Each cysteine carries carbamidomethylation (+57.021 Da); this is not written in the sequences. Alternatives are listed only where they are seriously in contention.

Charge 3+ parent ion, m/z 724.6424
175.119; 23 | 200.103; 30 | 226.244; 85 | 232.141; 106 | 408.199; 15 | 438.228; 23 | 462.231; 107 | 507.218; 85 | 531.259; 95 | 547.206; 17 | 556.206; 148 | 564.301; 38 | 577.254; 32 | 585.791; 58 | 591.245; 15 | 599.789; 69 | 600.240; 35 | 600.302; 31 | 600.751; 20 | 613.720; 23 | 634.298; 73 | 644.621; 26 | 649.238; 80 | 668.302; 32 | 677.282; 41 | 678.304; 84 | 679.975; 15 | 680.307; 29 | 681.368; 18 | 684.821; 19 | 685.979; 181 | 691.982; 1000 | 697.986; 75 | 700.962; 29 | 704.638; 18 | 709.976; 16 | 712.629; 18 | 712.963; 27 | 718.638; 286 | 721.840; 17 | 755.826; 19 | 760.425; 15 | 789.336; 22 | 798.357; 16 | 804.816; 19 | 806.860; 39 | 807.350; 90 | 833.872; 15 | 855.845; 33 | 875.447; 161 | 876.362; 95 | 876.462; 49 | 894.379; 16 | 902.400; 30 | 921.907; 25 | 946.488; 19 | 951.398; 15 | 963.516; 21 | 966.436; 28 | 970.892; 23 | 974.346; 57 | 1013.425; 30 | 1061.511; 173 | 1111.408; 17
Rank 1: AAGAHRPVDADHS[Phospho]ETDTEGR
Conf.: 0.99
Close rivals: none close
Calculated monoisotopic mass: 2170.9029 Da | Neutral mass: 2170.905 Da | Residues the ladder does not order: P7-V8, T17-E18
Annotation: 175.119 (y1), 200.103 (b3), 232.141 (y2), 408.199 (b5), 438.228 (b9^2+), 462.231 (y4), 507.218 (y9-H3PO4^2+), 531.259 (b11^2+), 547.206 (y9-H2O^2+), 556.206 (y9^2+), 564.301 (b6), 577.254 (y5), 599.789 (b12^2+), 613.720 (y10^2+), 634.298 (b13-H3PO4^2+), 649.238 (y11^2+), 677.282 (y18^3+), 678.304 (y6), 691.982 (prec-H3PO4^3+), 700.962 (y19^3+), 718.638 (prec-H2O^3+), 755.826 (y14-H3PO4^2+), 760.425 (b8), 789.336 (y7-H2O), 804.816 (y14^2+), 806.860 (b16-H3PO4^2+), 807.350 (y7), 833.872 (y15-H3PO4^2+), 855.845 (b16^2+), 875.447 (b9), 876.362 (y8-H3PO4), 902.400 (y16-H3PO4^2+), 921.907 (b18-H3PO4^2+), 946.488 (b10), 951.398 (y16^2+), 966.436 (y18-H3PO4^2+), 970.892 (b18^2+), 974.346 (y8), 1013.425 (y9-H3PO4), 1061.511 (b11), 1111.408 (y9)

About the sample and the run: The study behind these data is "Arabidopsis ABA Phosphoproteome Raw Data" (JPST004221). In terms of species, the sample is from Arabidopsis thaliana. Recorded for this sample: strain: Col-0; genotype: wild type; material: shoot; treatment: abscisic acid (ABA); dose: 50 µM; time: 90 min; extract: phosphopeptide enrichment (HAMMOC). Proteolysis was carried out with trypsin. Measured on Q Exactive (HCD).